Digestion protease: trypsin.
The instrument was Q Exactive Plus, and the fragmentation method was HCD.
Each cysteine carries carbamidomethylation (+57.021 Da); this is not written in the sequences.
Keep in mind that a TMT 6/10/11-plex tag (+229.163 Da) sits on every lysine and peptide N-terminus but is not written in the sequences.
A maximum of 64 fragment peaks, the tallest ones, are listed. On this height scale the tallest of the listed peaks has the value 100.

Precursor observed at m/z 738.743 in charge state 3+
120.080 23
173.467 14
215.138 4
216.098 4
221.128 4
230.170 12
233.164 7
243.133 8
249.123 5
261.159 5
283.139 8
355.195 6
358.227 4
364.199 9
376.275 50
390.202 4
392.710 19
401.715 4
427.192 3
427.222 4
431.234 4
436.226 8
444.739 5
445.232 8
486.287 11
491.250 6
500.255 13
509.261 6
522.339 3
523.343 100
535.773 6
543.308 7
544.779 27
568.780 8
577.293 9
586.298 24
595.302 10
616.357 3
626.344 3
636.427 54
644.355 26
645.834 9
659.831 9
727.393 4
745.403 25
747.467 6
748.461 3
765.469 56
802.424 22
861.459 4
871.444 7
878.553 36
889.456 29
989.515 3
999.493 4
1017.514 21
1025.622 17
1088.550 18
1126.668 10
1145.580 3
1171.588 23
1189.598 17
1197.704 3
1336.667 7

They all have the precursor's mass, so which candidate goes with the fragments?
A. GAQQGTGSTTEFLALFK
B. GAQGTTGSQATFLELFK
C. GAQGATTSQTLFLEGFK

B (GAQGTTGSQATFLELFK).

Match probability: 99%
Annotation:
* 376.275 = y(1)
* 523.343 = y(2)
* 636.427 = y(3)
* 765.469 = y(4)
* 878.553 = y(5)
* 1025.622 = y(6)
* 1126.668 = y(7)
* 1197.704 = y(8)
* 358.227 = b(2)
* 486.287 = b(3)
* 543.308 = b(4)
* 644.355 = b(5)
* 745.403 = b(6)
* 802.424 = b(7)
* 889.456 = b(8)
* 1017.514 = b(9)
* 1088.550 = b(10)
* 1189.598 = b(11)
* 1336.667 = b(12)
* 626.344 = b(5)-H2O
* 727.393 = b(6)-H2O
* 871.444 = b(8)-H2O
* 1171.588 = b(11)-H2O
* 616.357 = a(5)
* 861.459 = a(8)
* 989.515 = a(9)
* 215.138 = internal LE-CO
* 216.098 = internal SQ
* 221.128 = internal TF-CO
* 233.164 = internal FL-CO
* 243.133 = internal LE
* 249.123 = internal TF
* 261.159 = internal FL
* 390.202 = internal FLE
* 491.250 = internal TFLE
* 120.080 = immonium F
* 230.170 = cleaved tag